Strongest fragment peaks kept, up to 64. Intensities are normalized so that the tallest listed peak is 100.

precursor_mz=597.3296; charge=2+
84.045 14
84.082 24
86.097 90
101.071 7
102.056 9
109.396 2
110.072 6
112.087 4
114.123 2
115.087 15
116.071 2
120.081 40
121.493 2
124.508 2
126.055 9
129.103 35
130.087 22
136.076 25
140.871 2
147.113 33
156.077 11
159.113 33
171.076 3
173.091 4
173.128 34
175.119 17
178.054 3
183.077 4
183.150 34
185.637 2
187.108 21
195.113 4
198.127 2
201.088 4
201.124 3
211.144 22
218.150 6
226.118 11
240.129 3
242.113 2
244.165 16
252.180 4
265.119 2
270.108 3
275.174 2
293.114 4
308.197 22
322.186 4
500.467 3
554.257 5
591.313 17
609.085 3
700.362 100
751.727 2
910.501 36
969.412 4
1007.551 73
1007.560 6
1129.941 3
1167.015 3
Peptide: SVPPIPADQAAK
Chance of being right: 0.90
Next best: none found
Formula: C53H88N14O17; Theoretical neutral mass: 1192.6452 Da; Cleavages seen: 5 of 11; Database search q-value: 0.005; Measured neutral mass: 1192.645 Da; Stretches of unproven order: S1-V2, P4-I5, P6-A10
Identified fragments: [(84.045, "immonium Q-NH3"), (84.082, "immonium K-NH3"), (86.097, "immonium L/I"), (101.071, "immonium Q"), (129.103, "y1-H2O"), (130.087, "y1-NH3"), (147.113, "y1"), (159.113, "a2"), (183.150, "int PI-CO"), (187.108, "b2"), (195.113, "int PP"), (201.124, "y2-NH3"), (211.144, "int PI"), (218.150, "y2"), (308.197, "int PPI"), (554.257, "int PADQAA"), (591.313, "int PPIPAD"), (700.362, "y7"), (910.501, "y9"), (1007.551, "y10")]

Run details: Digestion was done with trypsin. The mass spectrometer used for acquisition was Q Exactive Plus. Charge deconvolution was applied to those fragments whose charge was readable.